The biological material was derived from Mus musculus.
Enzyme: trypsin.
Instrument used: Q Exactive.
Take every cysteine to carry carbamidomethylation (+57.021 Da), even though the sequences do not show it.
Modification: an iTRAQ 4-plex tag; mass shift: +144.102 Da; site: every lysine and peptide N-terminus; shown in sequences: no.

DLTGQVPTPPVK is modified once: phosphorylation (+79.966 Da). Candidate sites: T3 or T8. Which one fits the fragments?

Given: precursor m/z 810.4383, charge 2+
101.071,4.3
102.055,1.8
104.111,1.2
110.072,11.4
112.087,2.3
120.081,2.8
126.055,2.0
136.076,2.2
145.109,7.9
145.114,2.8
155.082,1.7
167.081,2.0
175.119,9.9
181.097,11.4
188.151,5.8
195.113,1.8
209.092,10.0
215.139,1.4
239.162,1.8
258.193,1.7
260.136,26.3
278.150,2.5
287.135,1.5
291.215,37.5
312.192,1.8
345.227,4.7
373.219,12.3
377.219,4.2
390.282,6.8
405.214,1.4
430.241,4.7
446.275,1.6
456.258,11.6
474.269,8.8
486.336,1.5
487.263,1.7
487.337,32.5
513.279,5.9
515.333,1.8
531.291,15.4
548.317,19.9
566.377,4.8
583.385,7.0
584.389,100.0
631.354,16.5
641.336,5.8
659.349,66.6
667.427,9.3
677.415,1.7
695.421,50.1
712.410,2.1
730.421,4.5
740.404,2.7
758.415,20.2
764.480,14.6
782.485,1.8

The answer is T8, corresponding to DLTGQVPT[Phospho]PPVK. The modification must be on T8, not on T3, to fit b4 at 531.291, b5 at 659.349 and b6 at 758.415.

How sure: secure
Fragment matches: 584.389 -> y4; 659.349 -> b5; 291.215 -> y1; 487.337 -> y3; 260.136 -> b1; 758.415 -> b6; 631.354 -> a5; 531.291 -> b4; 764.480 -> y6-H3PO4; 373.219 -> b2; 456.258 -> b3-H2O; 667.427 -> y5-H3PO4; 474.269 -> b3; 145.109 -> whole tag; 390.282 -> y2; 513.279 -> b4-H2O; 641.336 -> b5-H2O; 566.377 -> y4-H2O; 345.227 -> a2; 730.421 -> a6; 101.071 -> immonium Q; 740.404 -> b6-H2O; 195.113 -> PP internal; 446.275 -> a3; 287.135 -> TGQ internal; 215.139 -> LT internal